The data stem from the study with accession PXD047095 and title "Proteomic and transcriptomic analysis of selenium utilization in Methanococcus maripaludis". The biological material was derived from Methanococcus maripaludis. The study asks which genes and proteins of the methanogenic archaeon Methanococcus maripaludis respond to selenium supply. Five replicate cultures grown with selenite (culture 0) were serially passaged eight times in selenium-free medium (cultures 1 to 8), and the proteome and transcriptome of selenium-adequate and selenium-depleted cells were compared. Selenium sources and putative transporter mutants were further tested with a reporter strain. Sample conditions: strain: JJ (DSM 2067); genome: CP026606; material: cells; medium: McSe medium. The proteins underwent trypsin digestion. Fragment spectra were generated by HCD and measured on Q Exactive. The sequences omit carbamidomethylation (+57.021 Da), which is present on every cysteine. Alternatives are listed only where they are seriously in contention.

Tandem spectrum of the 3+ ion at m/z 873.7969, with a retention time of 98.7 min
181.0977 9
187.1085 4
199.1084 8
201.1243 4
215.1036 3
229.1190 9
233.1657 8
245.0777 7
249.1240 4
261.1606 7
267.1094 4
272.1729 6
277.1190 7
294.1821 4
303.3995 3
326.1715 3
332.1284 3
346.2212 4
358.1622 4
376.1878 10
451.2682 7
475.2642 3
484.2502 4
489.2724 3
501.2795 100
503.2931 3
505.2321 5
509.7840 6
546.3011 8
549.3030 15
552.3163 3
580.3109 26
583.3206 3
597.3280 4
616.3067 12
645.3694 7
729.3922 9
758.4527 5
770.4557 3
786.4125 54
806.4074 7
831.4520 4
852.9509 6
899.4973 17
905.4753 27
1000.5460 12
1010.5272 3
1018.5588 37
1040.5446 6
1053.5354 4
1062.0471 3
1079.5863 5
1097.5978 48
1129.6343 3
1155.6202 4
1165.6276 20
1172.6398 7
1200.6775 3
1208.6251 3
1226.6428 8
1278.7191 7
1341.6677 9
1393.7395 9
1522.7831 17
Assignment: SLIHEPEVLFLDEPTIGLDPQTR
Match confidence: 0.99
Lower-ranked matches: none close
Modified residues: none | Molecular formula: C118H187N29O38 | Bonds covered: 16 of 22 | Order taken from the database: S1-L2, I3-H4, P6-E7, P20-R23
Peak labels:
* 501.2795 = y(4)
* 616.3067 = y(5) +D
* 729.3922 = y(6) +L
* 786.4125 = y(7) +G
* 899.4973 = y(8) +I
* 1000.5460 = y(9) +T
* 1097.5978 = y(10) +P
* 549.3030 = y(10)²⁺
* 1226.6428 = y(11) +E
* 1341.6677 = y(12) +D
* 201.1243 = b(2) +SL
* 451.2682 = b(4) +IH
* 580.3109 = b(5) +E
* 806.4074 = b(7) +PE
* 905.4753 = b(8) +V
* 1018.5588 = b(9) +L
* 509.7840 = b(9)²⁺
* 1165.6276 = b(10) +F
* 583.3206 = b(10)²⁺
* 1278.7191 = b(11) +L
* 1393.7395 = b(12) +D
* 1522.7831 = b(13) +E
* 484.2502 = y(4)-NH3
* 1079.5863 = y(10)-H2O
* 1208.6251 = y(11)-H2O
* 552.3163 = a(5)
* 181.0977 = internal-PT-H2O
* 199.1084 = internal-PT
* 229.1190 = internal-EV
* 233.1657 = internal-LF-CO
* 245.0777 = internal-DE
* 261.1606 = internal-LF
* 267.1094 = internal-HE
* 326.1715 = internal-PEV
* 358.1622 = internal-LDE
* 376.1878 = internal-FLD
* 489.2724 = internal-EVLF
* 505.2321 = internal-FLDE
* 597.3280 = internal-PTIGLD